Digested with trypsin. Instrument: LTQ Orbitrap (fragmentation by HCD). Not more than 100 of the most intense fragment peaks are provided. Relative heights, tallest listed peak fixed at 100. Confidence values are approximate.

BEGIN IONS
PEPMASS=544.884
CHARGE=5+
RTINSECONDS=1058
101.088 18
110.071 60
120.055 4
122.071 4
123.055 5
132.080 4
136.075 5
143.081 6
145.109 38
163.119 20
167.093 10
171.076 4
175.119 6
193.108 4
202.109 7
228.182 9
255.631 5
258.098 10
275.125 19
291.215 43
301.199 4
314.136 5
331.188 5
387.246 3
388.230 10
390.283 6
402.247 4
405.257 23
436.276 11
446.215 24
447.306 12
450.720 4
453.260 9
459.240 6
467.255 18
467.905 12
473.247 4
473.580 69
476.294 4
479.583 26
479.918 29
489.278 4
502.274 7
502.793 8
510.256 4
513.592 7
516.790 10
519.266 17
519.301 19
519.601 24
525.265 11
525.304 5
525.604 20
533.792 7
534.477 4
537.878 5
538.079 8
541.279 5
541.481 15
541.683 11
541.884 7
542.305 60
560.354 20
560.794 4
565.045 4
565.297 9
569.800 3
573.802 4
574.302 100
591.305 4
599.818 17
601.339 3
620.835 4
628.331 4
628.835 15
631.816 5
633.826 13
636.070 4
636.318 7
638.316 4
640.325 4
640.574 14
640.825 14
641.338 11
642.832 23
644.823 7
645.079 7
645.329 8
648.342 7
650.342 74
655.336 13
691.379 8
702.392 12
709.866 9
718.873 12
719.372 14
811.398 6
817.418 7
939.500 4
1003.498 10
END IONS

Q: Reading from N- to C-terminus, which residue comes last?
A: K, lysine.

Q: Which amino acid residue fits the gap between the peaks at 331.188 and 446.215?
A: The gap is 115.027, which matches aspartate (D), residue mass 115.027.

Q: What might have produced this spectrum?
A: (+144.10)-WDTNK(+144.10)VDHHTDK(+144.10)YENNK(+144.10)
Assignment confidence: 99%
Other candidates: none

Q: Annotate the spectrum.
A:
  110.07 immonium H
  136.08 immonium Y
  145.11 tag ion
  275.13 internal HH
  291.22 y1
  331.19 b1
  387.25 y2-H2O
  388.23 y2-NH3
  405.26 y2
  446.22 b2
  467.26 b5^2
  479.58 y9^3
  479.92 y9^3+i
  489.28 internal TDK(+144.10)
  502.27 y3-NH3
  516.79 b6^2
  519.27 a3
  519.30 y3
  525.27 y10^3
  525.60 y10^3+i
  533.79 y6-NH3^2
  541.28 p-H2O^5
  541.48 p-NH3^5
  541.68 p-NH3^5+i
  541.88 p-NH3^5+2i
  542.31 y6^2
  565.30 b7-H2O^2
  574.30 b7^2
  591.31 y7-NH3^2
  599.82 y7^2
  601.34 internal NK(+144.10)VD
  633.83 b8-H2O^2
  641.34 y8-H2O^2
  642.83 b8^2
  648.34 y4
  650.34 y8^2
  709.87 y9-H2O^2
  718.87 y9^2
  719.37 y9^2+i
  811.40 y5